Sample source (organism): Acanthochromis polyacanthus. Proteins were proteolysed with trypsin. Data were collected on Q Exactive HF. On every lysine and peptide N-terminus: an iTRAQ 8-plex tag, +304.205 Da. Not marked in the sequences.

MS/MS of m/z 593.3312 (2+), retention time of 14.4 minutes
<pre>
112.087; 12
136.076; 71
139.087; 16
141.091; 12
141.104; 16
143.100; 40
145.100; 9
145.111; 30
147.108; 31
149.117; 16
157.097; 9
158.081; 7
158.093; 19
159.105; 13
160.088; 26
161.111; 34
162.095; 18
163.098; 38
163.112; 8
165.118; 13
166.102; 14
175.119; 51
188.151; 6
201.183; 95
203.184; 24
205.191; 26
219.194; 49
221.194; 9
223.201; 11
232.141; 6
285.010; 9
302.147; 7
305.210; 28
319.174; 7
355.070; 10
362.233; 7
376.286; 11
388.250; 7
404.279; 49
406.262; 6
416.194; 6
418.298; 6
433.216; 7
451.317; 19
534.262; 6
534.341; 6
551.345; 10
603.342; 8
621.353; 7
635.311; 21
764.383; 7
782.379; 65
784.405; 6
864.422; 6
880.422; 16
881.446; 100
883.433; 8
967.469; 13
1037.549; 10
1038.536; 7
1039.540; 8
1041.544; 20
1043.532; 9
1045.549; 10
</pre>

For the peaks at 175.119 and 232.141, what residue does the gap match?
The gap is 57.022, which matches glycine (G), residue mass 57.021.

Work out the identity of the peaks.
175.119 [y1 +R], 232.141 [y2 +G], 319.174 [y3 +S], 433.216 [y4 +N], 534.262 [y5 +T], 635.311 [y6 +T], 782.379 [y7 +F], 404.279 [b1 +V], 551.345 [b2 +F], 158.093 [y1-NH3], 302.147 [y3-NH3], 416.194 [y4-NH3], 376.286 [a1], 112.087 [imm. R-NH3]

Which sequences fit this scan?
#1 VFTTNSGR - 0.99

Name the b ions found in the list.
b1 and b2.

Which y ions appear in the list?
y1, y2, y3, y4, y5, y6 and y7.

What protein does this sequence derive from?
Histone deacetylase complex subunit SAP18 (A0A3Q1G1N6), residues 32 to 39.